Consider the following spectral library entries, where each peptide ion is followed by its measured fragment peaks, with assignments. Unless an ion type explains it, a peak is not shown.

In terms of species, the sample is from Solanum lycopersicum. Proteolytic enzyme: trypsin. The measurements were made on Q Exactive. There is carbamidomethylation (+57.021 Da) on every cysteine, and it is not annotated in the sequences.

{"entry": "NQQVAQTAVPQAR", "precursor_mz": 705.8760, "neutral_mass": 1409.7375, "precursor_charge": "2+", "peaks": {"175.119": [0.18, "y1"], "226.083": [0.09, "b2-NH3"], "243.110": [0.43, "b2"], "354.142": [0.20, "b3-NH3"], "371.167": [0.45, "b3"], "453.205": [0.05, "b4-NH3"], "454.240": [0.06, "y4-NH3"], "470.235": [0.20, "b4"], "471.268": [0.77, "y4"], "570.334": [0.16, "y5"], "641.376": [0.24, "y6"], "742.427": [0.30, "y7"], "852.462": [0.06, "y8-H2O"], "853.460": [0.06, "y8-NH3"], "870.479": [0.32, "y8"], "924.504": [0.06, "y9-NH3"], "941.515": [1.00, "y9"], "1040.590": [0.51, "y10"], "1168.633": [0.27, "y11"]}}
P(correct): 0.99

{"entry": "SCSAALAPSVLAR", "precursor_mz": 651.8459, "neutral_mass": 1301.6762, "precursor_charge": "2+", "peaks": {"133.043": [0.07, "immonium C(cam)"], "175.120": [0.41, "y1"], "185.128": [0.08, "internal AL"], "187.108": [0.58, "internal SV"], "220.076": [0.13, "a2"], "230.114": [0.06, "internal SAA"], "248.069": [0.26, "b2"], "317.093": [0.13, "b3-H2O"], "359.240": [0.06, "y3"], "388.129": [0.17, "b4-H2O"], "459.166": [0.07, "b5-H2O"], "572.250": [0.06, "b6-H2O"], "642.395": [1.00, "y6"], "713.431": [0.72, "y7"], "826.514": [0.72, "y8"], "897.555": [0.46, "y9"], "968.591": [0.20, "y10"], "1055.621": [0.58, "y11"]}}
P(correct): 0.99